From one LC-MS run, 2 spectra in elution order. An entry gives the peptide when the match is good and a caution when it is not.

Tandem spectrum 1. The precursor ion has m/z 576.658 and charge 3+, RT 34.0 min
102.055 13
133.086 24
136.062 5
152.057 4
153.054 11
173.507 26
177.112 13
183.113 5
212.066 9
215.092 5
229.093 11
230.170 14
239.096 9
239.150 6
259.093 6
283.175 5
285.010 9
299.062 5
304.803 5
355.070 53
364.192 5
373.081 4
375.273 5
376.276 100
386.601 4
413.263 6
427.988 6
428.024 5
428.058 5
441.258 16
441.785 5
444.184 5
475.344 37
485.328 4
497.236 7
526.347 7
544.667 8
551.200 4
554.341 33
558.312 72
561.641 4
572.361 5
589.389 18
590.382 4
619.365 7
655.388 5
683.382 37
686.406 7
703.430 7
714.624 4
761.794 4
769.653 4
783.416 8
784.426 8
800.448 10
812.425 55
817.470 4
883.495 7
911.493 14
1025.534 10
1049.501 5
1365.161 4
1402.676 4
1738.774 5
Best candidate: RVNAIEEVNNNVK[+229.1629] (99%)
What each peak is:
102.055 13 imm(E)
133.086 24 unassigned
136.062 5 unassigned
152.057 4 unassigned
153.054 11 unassigned
173.507 26 unassigned
177.112 13 unassigned
183.113 5 unassigned
212.066 9 unassigned
215.092 5 unassigned
229.093 11 int NN
230.170 14 intact tag
239.096 9 unassigned
239.150 6 b2-NH3+
259.093 6 int EE
283.175 5 unassigned
285.010 9 unassigned
299.062 5 unassigned
304.803 5 unassigned
355.070 53 unassigned
364.192 5 unassigned
373.081 4 unassigned
375.273 5 unassigned
376.276 100 y1+
386.601 4 unassigned
413.263 6 a4+
427.988 6 unassigned
428.024 5 unassigned
428.058 5 unassigned
441.258 16 b4+
441.785 5 unassigned
444.184 5 unassigned
475.344 37 y2+
485.328 4 unassigned
497.236 7 unassigned
526.347 7 a5+
544.667 8 unassigned
551.200 4 unassigned
554.341 33 b5+
558.312 72 unassigned
561.641 4 unassigned
572.361 5 y3-NH3+
589.389 18 y3+
590.382 4 unassigned
619.365 7 unassigned
655.388 5 a6+
683.382 37 b6+
686.406 7 y4-NH3+
703.430 7 y4+
714.624 4 unassigned
761.794 4 unassigned
769.653 4 unassigned
783.416 8 unassigned
784.426 8 a7+
800.448 10 y5-NH3+
812.425 55 b7+
817.470 4 y5+
883.495 7 a8+
911.493 14 b8+
1025.534 10 b9+
1049.501 5 unassigned
1365.161 4 unassigned
1402.676 4 unassigned
1738.774 5 unassigned

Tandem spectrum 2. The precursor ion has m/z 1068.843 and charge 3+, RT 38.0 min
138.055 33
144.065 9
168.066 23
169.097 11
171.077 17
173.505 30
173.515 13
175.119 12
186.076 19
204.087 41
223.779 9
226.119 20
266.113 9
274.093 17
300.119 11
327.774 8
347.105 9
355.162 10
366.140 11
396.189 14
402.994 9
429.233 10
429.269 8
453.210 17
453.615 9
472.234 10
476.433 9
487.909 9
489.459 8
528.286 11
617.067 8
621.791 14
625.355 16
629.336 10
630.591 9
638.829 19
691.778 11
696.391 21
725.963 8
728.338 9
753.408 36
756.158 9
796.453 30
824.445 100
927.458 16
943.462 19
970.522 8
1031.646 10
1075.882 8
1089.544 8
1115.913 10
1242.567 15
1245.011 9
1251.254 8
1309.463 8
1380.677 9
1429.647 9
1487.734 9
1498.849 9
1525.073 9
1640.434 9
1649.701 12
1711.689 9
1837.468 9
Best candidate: unidentified

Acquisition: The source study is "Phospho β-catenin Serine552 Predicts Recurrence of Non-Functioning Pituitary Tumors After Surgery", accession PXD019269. Sample species: Homo sapiens. Conditions of this sample: material: pituitary tumour tissue; clinical group: non-functioning pituitary tumour; extract: TiO2 phosphopeptide enrichment; tmt channels: non-invasive/non-recurrent (126), invasive (127, 129), recurrent (130); fraction: bRPLC fraction 8. Peptides were produced with trypsin as the protease. Spectra were recorded on LTQ Orbitrap using HCD fragmentation.